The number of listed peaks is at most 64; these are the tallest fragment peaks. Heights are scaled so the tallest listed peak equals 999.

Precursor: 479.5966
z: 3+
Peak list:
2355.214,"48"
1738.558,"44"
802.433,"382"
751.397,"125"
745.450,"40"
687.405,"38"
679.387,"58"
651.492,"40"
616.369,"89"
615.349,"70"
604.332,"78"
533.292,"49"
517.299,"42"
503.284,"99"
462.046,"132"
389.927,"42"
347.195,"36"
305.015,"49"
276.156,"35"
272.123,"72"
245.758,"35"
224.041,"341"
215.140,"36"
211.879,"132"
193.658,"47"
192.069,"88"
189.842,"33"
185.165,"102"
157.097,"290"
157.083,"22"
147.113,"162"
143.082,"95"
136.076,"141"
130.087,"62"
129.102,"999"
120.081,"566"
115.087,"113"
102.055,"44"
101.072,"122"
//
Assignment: KSSLQAAFASVAEK (confidence 0.99)
Elemental formula: C63H105N17O21
Precursor error: +0.6 ppm
Intensity explained: 49%
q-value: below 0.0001
Protein: Formyltetrahydrofolate deformylase (purU, O34990)
Species: Bacillus subtilis
Observed mass: 1435.768 Da
Residues the ladder does not order: K1-A6, S10-V11
Assignments: y1 at 147.113, y2 at 276.156, y3 at 347.195, y5 at 533.292, y6 at 604.332, y7 at 751.397, b6 at 615.349, y1-H2O at 129.102, y1-NH3 at 130.087, b3-H2O²⁺ at 143.082, imm(Q) at 101.072, imm(E) at 102.055, imm(F) at 120.081

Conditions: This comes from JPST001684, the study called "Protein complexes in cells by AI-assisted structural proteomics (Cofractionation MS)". Sampled organism(s): Bacillus subtilis subsp. subtilis str. 168. Experimental condition: strain: 168. Digestion enzyme: trypsin. Source instrument: Q Exactive.